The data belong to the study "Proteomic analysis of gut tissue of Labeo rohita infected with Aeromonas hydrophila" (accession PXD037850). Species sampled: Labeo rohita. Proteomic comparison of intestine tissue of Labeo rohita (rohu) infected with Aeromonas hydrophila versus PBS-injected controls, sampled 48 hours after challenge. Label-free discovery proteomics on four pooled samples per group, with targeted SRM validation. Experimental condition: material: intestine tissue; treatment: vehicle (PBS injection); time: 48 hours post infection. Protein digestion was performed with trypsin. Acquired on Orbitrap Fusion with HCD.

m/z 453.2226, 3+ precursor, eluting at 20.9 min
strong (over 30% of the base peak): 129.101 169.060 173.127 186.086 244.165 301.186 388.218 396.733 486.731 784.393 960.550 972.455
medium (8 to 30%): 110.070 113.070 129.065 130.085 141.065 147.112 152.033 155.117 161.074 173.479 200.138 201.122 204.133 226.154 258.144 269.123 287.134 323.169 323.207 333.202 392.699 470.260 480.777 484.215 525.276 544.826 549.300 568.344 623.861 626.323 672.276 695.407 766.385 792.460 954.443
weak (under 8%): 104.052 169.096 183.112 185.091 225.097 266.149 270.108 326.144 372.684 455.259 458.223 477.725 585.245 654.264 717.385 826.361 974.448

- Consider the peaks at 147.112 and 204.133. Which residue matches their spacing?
  The separation is 57.021, consistent with glycine (G) at residue mass 57.021.

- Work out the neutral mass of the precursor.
  1356.646 Da. Working: subtract the proton mass 1.00728 from the m/z, then multiply by 3.

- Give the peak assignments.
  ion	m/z
M immonium	104.052
H immonium	110.070
y1-H2O	129.101
y1-NH3	130.085
y1	147.112
b2-NH3	169.060
b2	186.086
y2	204.133
internal TVG	258.144
b3-H2O	269.123
b3-NH3	270.108
b3	287.134
y3	301.186
internal THS	326.144
y4	388.218
y8^2	392.699
y9^2	458.223
y10-H2O^2	477.725
y10^2	486.731
y5	525.276
y6	626.323
y8-H2O	766.385
y8	784.393
y10-H2O	954.443
y10	972.455

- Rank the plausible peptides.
  GQTVGMGTTHSPGK
Conf.: 99%

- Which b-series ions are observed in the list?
  b2 and b3.

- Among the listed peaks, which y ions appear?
  y1, y2, y3, y4, y5, y6, y8, y9 and y10.

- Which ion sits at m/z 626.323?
  m/z 626.323 is assigned as y6, that is, the last 6 residues (THSPGK), charge 1+.

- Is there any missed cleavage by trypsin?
  Zero missed sites.